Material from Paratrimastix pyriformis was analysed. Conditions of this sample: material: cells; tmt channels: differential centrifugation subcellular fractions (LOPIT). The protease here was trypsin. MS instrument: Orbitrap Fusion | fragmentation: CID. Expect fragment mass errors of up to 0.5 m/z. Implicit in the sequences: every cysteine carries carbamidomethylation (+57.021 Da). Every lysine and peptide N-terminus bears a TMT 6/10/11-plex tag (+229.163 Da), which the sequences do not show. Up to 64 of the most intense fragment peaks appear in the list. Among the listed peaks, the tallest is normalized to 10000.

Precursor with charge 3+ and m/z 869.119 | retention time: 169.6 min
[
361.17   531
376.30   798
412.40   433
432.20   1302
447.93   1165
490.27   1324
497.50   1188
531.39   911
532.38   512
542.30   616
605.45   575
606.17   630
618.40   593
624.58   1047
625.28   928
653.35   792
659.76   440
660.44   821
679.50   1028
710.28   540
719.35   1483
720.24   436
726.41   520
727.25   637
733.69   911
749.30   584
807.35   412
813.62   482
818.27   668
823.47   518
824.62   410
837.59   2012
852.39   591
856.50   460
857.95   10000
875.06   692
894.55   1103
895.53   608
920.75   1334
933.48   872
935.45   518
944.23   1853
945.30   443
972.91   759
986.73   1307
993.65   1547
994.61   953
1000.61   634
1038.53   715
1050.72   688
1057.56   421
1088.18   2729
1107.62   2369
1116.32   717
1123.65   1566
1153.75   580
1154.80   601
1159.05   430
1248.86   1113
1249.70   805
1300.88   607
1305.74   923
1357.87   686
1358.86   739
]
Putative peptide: AAGLPALAVCFGPFADVGMVAADR 99%
Calculated mass: 2604.3395 Da; Intensity explained: 33%; Bonds covered: 12 of 23; Organism: Paratrimastix pyriformis; Observed mass: 2604.335 Da; Stretches of unproven order: A1-L4, P5-L7, P13-A15, D16-V17, G18-M19, A22-R24
Marked peaks: 361.17: y(3); 432.20: y(4); 447.93: b(8)(2+); 497.50: b(9)(2+); 531.39: y(5); 542.30: b(4); 625.28: y(12)(2+); 653.35: y(13)(2+); 679.50: b(12)(2+); 719.35: y(7); 720.24: y(7)+i; 823.47: b(7); 856.50: y(16)(2+); 894.55: b(8); 895.53: b(8)+i; 933.48: y(9); 944.23: b(17)(2+); 993.65: b(9); 994.61: b(9)+i; 1153.75: b(10); 1300.88: b(11); 1305.74: y(13); 1357.87: b(12)